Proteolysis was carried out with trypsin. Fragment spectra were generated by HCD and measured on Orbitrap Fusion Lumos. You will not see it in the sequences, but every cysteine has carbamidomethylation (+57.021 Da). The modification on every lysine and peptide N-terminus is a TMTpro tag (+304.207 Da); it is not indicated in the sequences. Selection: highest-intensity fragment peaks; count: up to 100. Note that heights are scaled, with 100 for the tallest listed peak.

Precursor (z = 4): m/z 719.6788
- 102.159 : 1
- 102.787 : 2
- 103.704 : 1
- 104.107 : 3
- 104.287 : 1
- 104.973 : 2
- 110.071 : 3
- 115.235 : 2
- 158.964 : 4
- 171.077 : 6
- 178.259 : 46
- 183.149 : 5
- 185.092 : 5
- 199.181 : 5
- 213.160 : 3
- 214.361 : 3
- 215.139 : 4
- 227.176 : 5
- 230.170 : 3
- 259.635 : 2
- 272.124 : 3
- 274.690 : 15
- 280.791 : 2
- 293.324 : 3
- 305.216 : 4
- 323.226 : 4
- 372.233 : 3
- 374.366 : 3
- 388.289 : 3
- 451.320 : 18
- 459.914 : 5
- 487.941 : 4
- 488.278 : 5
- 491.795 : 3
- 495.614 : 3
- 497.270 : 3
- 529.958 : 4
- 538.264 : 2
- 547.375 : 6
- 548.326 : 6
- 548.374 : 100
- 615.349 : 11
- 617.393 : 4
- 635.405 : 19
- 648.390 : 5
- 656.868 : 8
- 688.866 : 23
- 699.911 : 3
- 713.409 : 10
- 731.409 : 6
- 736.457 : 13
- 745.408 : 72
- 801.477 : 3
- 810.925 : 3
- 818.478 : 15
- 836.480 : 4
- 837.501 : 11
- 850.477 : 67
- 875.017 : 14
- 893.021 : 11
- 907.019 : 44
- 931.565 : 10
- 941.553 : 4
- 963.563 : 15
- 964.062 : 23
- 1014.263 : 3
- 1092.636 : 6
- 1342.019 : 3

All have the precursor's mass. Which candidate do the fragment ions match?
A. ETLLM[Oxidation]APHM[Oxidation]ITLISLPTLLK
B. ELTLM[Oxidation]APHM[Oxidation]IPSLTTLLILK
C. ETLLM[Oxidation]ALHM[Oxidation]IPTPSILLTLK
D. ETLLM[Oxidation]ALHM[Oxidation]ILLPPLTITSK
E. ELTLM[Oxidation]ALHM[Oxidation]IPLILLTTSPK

(E)

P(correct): 99%
Interpreted peaks: y1 (451.32), y2 (548.37), y2 2+ (274.69), y3 (635.41), y4 (736.46), y5 (837.50), b3 (648.39), b7 (1092.64), b8 2+ (615.35), b9 2+ (688.87), b10 2+ (745.41), b12 2+ (850.48), b13 2+ (907.02), b14 2+ (963.56), y3-H2O (617.39), internal-SP (185.09), internal-LI-CO (199.18), internal-LT (215.14), internal-LI (227.18), immonium H (110.07), whole tag (305.22), b14 2+ isotope (964.06)